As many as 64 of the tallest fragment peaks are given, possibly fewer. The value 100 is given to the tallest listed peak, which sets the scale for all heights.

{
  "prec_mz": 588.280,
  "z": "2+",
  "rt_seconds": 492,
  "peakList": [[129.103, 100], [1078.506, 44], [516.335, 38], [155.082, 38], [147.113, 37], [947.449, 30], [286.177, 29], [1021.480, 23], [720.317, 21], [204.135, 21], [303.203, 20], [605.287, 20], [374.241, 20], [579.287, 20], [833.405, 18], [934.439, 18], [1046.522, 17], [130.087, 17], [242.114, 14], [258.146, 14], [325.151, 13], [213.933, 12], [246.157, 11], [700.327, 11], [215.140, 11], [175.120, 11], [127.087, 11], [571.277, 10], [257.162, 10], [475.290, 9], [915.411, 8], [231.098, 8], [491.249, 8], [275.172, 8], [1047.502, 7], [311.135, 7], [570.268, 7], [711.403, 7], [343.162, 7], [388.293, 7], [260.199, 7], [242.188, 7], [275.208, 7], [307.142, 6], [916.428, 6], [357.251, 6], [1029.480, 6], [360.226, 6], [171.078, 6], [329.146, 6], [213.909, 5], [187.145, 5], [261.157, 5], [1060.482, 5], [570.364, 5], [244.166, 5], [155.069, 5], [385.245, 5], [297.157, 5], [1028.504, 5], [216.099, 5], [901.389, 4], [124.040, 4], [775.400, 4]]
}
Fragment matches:
m/z 147.113: y(1)
m/z 275.172: y(2)
m/z 491.249: y(4)
m/z 605.287: y(5)
m/z 720.317: y(6)
m/z 833.405: y(7)
m/z 934.439: y(8)
m/z 1021.480: y(9)
m/z 1078.506: y(10)
m/z 155.082: b(2)
m/z 242.114: b(3)
m/z 343.162: b(4)
m/z 571.277: b(6)
m/z 901.389: b(9)
m/z 129.103: y(1)-H2O
m/z 130.087: y(1)-NH3
m/z 257.162: y(2)-H2O
m/z 258.146: y(2)-NH3
m/z 916.428: y(8)-H2O
m/z 1060.482: y(10)-H2O
m/z 325.151: b(4)-H2O
m/z 127.087: a(2)
Sequence: PGSTLDNSEQK
Estimated confidence: confident, 99%
Mods: none
Molecular formula: C47H78N14O21
Intensity explained: 51%
Cleavages seen: 9 of 10
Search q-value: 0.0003
Source protein: Mitochondrial import inner membrane translocase subunit Tim13 (timm13, Q6DGJ3)
Location: 54-64
Observed mass: 1174.545 Da
Order not shown by the fragments: S8-E9

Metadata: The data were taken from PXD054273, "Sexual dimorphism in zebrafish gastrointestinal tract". The sample under study is from Danio rerio. Conditions of this sample: material: gastrointestinal tract. Digest: trypsin. Fragmentation by HCD; spectra measured on Q Exactive HF.